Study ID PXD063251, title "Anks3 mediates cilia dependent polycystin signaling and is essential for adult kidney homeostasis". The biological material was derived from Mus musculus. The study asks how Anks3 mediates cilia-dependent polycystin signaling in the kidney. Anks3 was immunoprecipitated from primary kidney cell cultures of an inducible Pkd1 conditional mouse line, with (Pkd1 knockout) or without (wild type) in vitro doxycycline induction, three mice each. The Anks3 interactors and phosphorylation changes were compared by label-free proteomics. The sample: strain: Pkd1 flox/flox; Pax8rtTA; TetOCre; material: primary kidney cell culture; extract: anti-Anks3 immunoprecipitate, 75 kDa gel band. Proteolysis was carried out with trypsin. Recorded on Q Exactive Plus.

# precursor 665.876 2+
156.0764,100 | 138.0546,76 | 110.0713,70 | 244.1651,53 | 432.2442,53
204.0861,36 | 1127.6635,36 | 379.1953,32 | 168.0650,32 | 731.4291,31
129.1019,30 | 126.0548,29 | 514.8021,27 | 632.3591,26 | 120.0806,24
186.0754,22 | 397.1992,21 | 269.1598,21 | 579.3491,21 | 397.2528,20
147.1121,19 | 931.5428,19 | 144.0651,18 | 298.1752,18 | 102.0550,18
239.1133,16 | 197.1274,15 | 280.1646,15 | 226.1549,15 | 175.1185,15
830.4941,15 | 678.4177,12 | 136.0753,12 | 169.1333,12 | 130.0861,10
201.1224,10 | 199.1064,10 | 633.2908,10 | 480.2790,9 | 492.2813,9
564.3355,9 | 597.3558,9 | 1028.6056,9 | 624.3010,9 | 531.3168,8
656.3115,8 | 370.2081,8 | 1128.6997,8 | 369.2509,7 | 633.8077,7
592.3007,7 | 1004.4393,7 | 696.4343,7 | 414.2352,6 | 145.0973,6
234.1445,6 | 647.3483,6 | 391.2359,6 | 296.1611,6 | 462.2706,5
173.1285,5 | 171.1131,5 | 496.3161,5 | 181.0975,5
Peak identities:
m/z 147.1121: y1
m/z 234.1445: y2
m/z 432.2442: y4
m/z 531.3168: y5
m/z 632.3591: y6
m/z 731.4291: y7
m/z 830.4941: y8
m/z 931.5428: y9
m/z 1028.6056: y10
m/z 514.8021: y10 2+
m/z 197.1274: b2
m/z 298.1752: b3
m/z 496.3161: b5
m/z 597.3558: b6
m/z 696.4343: b7
m/z 129.1019: y1-H2O
m/z 130.0861: y1-NH3
m/z 414.2352: y4-H2O
m/z 280.1646: b3-H2O
m/z 579.3491: b6-H2O
m/z 678.4177: b7-H2O
m/z 169.1333: a2
m/z 138.0546: ox HexNAc fragment
m/z 144.0651: ox HexNAc fragment
m/z 168.0650: ox HexNAc-2H2O
m/z 186.0754: ox HexNAc-H2O
m/z 204.0861: ox HexNAc
m/z 564.3355: Y0 2+
m/z 1127.6635: Y0
m/z 171.1131: int(PT-CO)
m/z 173.1285: int(TV-CO)
m/z 181.0975: int(PT-H2O)
m/z 199.1064: int(PT)
m/z 201.1224: int(TV)
Matches: {"VPTVVTVPTSK and O-linked sugar of composition HexNAc1 (+203.079 Da), position not fixed by the fragments": "probable, 90%"}